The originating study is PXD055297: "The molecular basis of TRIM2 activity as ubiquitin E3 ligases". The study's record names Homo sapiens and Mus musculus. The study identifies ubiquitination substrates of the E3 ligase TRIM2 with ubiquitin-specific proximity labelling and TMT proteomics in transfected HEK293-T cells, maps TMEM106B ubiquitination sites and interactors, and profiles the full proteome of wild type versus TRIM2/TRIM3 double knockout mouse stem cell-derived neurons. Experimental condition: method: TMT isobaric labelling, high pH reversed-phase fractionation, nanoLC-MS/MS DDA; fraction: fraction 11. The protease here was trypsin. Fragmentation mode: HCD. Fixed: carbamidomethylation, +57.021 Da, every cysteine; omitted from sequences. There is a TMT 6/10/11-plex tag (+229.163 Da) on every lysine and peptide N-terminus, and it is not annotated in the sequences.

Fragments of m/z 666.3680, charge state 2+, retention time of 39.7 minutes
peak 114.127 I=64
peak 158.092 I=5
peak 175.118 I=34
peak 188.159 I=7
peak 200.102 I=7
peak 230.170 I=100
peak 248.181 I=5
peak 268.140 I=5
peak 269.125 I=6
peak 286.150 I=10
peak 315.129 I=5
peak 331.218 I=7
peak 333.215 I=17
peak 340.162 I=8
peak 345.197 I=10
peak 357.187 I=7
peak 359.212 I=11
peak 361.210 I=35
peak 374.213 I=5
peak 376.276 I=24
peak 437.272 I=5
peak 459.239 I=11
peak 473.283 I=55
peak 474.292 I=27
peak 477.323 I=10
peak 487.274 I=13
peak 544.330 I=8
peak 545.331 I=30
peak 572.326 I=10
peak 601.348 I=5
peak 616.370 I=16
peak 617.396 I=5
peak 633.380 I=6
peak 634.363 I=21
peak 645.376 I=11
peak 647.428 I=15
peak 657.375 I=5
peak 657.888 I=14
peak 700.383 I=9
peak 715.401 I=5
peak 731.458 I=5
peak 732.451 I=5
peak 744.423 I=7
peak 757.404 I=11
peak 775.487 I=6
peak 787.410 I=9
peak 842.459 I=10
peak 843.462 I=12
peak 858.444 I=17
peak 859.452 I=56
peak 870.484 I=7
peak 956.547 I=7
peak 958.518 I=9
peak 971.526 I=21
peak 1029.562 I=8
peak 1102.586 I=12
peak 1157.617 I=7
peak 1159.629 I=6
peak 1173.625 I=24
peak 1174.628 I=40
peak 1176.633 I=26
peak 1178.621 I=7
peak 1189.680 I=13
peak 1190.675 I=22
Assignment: MLAAQDVAQR
Reliability: secure
Modifications: only the fixed ones; Calculated monoisotopic mass: 1330.7230 Da; Matched intensity: 48%
Fragment ions:
m/z 158.092: y1-NH3
m/z 175.118: y1
m/z 230.170: intact tag
m/z 286.150: y2-NH3
m/z 315.129: internal AQD
m/z 333.215: a1
m/z 357.187: y3-NH3
m/z 361.210: b1
m/z 374.213: y3
m/z 473.283: y4
m/z 474.292: b2
m/z 545.331: b3
m/z 616.370: b4
m/z 744.423: b5
m/z 787.410: y7
m/z 858.444: y8
m/z 859.452: b6
m/z 958.518: b7
m/z 971.526: y9
m/z 1029.562: b8
m/z 1157.617: b9